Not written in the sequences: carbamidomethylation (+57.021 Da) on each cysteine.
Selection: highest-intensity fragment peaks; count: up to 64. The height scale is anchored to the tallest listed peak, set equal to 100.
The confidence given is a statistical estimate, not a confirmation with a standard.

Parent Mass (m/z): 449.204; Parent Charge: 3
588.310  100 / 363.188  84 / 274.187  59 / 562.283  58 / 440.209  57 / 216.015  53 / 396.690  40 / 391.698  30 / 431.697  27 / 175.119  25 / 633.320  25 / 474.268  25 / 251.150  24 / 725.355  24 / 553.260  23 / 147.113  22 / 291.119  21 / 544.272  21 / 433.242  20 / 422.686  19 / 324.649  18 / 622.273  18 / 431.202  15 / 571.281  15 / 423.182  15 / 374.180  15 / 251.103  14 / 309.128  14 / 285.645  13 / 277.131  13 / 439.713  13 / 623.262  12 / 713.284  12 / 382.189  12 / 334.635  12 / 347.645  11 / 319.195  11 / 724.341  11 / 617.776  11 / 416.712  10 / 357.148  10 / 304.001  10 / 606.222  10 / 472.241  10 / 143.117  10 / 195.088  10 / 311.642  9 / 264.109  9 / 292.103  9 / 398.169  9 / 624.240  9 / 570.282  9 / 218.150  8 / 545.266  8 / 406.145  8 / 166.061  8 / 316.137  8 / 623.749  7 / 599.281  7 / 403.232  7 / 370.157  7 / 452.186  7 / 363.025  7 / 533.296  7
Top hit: IHMGNCAENTAK 99%
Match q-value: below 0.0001
Source protein: Acetyl-CoA acetyltransferase, mitochondrial (ACAT1, Q29RZ0)
Observed mass: 1344.590 Da
Peak identities: 562.283: y5+, 633.320: y6+, 251.150: b2+, 553.260: b5+, 147.113: y1+, 544.272: y5-H2O+, 433.242: y4+, 277.131: b5++, 713.284: b6+, 382.189: b3+, 319.195: y3+, 357.148: b6++, 218.150: y2+

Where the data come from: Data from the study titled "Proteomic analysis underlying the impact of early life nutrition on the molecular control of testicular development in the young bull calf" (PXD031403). The sample derives from Bos taurus. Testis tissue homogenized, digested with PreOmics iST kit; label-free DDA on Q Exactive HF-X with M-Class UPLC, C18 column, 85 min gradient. Conditions of this sample: material: testes parenchyma. Protein cleavage by trypsin. Fragmentation technique: HCD.